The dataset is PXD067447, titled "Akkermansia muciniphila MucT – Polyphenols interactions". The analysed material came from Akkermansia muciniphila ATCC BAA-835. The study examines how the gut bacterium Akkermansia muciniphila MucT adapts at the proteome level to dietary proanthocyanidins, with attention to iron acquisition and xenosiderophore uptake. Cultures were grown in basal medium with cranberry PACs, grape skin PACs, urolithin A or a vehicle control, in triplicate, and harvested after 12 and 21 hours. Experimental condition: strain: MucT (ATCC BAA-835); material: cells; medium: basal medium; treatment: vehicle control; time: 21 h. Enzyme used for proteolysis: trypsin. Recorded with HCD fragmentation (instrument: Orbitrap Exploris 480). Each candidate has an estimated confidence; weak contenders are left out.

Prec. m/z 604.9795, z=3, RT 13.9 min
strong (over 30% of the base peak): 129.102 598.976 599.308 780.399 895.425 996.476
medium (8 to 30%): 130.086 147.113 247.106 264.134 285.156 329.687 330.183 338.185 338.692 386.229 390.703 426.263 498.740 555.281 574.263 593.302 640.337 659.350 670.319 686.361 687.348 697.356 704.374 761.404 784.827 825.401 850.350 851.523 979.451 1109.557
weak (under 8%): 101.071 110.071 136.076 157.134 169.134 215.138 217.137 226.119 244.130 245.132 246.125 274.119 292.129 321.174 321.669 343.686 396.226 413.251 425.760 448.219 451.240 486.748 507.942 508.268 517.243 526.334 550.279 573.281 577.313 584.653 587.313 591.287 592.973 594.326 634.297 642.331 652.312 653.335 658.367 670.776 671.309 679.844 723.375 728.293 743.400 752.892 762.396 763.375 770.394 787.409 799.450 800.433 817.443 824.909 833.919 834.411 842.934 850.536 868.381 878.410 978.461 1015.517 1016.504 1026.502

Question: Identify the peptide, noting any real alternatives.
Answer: QYKNGIITDGERYQK [firm, 99%]

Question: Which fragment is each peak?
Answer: a_1 101.071; y_1-H2O 129.102; y_1-NH3 130.086; imm Y 136.076; y_1 147.113; internal IT 215.138; a_2 264.134; b_2-H2O 274.119; internal NGI 285.156; b_2 292.129; b_6-H2O^2 343.686; y_6^2 390.703; internal KNGI 413.251; y_7^2 448.219; b_8-NH3^2 451.240; y_8^2 498.740; y_13^3 507.942; b_9-H2O^2 508.268; b_4-NH3 517.243; y_9^2 555.281; b_5-H2O 573.281; b_5-NH3 574.263; y_4-NH3 577.313; b_5 591.287; p-H2O^3 598.976; p-NH3^3 599.308; y_11^2 640.337; b_12-NH3^2 679.844; b_6-H2O 686.361; b_6-NH3 687.348; y_12^2 697.356; b_6 704.374; y_5 723.375; y_13-NH3^2 752.892; y_13^2 761.404; y_6-H2O 762.396; y_6-NH3 763.375; y_6 780.399; b_7-H2O 799.450; b_7-NH3 800.433; b_14-H2O^2 824.909; b_14-NH3^2 825.401; b_14^2 833.919; y_14^2 842.934; y_7 895.425; y_8-H2O 978.461; y_8-NH3 979.451; y_8 996.476; b_9-H2O 1015.517; b_9-NH3 1016.504; y_9 1109.557